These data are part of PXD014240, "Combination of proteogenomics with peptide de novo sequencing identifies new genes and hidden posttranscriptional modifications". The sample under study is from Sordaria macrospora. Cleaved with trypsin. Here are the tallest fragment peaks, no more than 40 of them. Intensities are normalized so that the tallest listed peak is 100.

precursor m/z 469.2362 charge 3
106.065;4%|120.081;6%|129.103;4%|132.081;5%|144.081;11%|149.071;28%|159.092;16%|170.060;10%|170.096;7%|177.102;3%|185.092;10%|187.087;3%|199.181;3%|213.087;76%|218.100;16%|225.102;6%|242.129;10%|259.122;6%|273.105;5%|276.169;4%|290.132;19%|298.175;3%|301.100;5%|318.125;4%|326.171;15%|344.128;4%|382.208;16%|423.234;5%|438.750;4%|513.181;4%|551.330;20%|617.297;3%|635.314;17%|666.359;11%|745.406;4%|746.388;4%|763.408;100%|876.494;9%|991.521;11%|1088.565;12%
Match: WMPDIPDTFRK [near certain]
Elemental formula: C65H96N16O17S; Intensity explained: 68%; Cleavages seen: 6 of 10; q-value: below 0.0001; From protein: CENP-V/GFA domain-containing protein (SMACR_03200, A0A8S9A4A1); Position in protein: 168-178; Observed mass: 1404.687 Da
Fragment matches: 551.330 (y4), 276.169 (y4 2+), 666.359 (y5), 763.408 (y6), 382.208 (y6 2+), 876.494 (y7), 438.750 (y7 2+), 991.521 (y8), 1088.565 (y9), 318.125 (b2), 129.103 (y1-H2O), 746.388 (y6-NH3), 290.132 (a2), 185.092 (internal-PD-CO), 213.087 (internal-PD), 326.171 (internal-PDI), 344.128 (internal-MPD), 120.081 (imm. F), 159.092 (imm. W)